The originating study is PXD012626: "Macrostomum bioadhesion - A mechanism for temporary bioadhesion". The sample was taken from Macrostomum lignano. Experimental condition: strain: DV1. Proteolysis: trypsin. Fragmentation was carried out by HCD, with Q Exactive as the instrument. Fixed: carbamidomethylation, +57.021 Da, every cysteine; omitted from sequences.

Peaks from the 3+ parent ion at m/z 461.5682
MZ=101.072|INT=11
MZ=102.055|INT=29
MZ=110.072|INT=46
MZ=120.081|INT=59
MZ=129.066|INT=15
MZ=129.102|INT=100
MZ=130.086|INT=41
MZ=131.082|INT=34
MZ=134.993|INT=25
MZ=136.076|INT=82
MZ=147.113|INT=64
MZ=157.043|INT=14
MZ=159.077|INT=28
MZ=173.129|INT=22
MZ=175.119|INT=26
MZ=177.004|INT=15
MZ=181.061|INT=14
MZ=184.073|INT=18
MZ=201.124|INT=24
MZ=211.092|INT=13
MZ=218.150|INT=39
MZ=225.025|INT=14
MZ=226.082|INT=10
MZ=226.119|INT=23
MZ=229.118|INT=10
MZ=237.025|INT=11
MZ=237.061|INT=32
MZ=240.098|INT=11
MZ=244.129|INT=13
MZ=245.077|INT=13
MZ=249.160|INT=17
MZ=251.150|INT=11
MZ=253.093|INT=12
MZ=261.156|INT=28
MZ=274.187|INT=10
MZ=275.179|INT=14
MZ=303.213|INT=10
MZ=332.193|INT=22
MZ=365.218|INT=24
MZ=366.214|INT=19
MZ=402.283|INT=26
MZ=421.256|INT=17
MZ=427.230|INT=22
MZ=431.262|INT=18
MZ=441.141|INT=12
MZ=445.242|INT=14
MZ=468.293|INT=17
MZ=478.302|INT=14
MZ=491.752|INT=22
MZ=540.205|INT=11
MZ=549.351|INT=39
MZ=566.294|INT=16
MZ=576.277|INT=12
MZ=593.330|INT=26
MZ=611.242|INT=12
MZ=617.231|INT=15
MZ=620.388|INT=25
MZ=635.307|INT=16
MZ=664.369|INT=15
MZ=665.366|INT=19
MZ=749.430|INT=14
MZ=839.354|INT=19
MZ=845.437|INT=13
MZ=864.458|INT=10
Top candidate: LSAEHDALDVANK (0.99)
Monoisotopic mass: 1381.6838 Da
Share of listed intensity explained: 34%
Bonds covered: 8 of 12
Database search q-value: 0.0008
Residues whose order the peaks leave open: A3-E4, D6-D9
Identified fragments: 129.102 y1-H2O | 147.113 y1 | 110.072 Imm-H | 130.086 y1-NH3 | 131.082 y2²⁺ | 102.055 Imm-E | 261.156 y2 | 201.124 b2 | 173.129 a2 | 332.193 y3 | 491.752 y9²⁺ | 431.262 y4 | 635.307 y12²⁺ | 244.129 y2-NH3 | 845.437 y8